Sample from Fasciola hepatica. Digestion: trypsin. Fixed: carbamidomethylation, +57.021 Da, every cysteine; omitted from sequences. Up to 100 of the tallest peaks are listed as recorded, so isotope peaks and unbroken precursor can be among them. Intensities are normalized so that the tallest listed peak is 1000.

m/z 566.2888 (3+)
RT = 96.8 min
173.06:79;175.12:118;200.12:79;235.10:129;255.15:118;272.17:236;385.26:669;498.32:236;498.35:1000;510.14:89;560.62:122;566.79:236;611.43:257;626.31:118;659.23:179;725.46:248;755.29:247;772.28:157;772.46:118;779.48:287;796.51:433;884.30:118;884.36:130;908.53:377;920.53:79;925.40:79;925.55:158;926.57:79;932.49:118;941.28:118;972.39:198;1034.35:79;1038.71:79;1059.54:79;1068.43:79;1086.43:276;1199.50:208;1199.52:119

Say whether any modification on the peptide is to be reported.
No, nothing to report.

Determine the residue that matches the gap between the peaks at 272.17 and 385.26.
The two peaks differ by 113.09; this matches leucine or isoleucine (L/I), residue mass 113.08.

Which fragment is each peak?
y(1) = 175.12, y(2) = 272.17, y(3) = 385.26, y(5) = 611.43, y(6) = 725.46, y(7) = 796.51, y(8) = 925.55, b(2) = 173.06, b(6) = 659.23, b(9) = 972.39, b(10) = 1086.43, b(11) = 1199.52, y(2)-NH3 = 255.15, y(7)-NH3 = 779.48, y(8)-NH3 = 908.53, b(7)-NH3 = 755.29, b(10)-H2O = 1068.43, precursor-NH3 3+ = 560.62

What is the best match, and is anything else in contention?
GDQDENIEANLILPR [secure, 99%]

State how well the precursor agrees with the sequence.
From the calculated m/z, 566.2882, an error of +1.1 ppm follows.

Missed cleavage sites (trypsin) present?
Count: 0.

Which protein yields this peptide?
Otoferlin (D915_003628, A0A4E0S279), residues 358 to 372.